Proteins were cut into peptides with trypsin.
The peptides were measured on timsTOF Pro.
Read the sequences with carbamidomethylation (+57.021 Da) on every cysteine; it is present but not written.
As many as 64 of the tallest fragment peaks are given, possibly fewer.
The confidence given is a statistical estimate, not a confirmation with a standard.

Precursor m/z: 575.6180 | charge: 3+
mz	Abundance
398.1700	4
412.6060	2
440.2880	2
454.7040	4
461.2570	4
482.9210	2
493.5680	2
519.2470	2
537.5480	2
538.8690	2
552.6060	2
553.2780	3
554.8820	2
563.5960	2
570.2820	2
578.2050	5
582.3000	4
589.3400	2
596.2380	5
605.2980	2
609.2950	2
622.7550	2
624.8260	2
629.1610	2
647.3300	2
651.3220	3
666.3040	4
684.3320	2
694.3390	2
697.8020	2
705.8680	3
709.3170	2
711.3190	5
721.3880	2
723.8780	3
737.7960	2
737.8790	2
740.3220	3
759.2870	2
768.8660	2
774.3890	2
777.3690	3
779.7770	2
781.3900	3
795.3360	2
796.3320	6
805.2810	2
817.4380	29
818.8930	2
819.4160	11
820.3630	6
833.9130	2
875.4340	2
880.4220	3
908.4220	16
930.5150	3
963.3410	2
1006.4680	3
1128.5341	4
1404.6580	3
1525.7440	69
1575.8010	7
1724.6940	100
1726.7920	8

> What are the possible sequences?
AQDVDHELPMKPITM
Probability: 99%

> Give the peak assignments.
y13 = 1525.7440 | y7 = 817.4380 | b8 = 908.4220 | b14 = 1575.8010 | b7²⁺ = 398.1700 | b8²⁺ = 454.7040 | a8 = 880.4220 | y12²⁺ = 705.8680 | y8 = 930.5150 | y14-NH3²⁺ = 818.8930 | y5 = 589.3400 | int(KPIT) = 440.2880 | b7 = 795.3360 | b13²⁺ = 737.8790 | y11-H2O²⁺ = 647.3300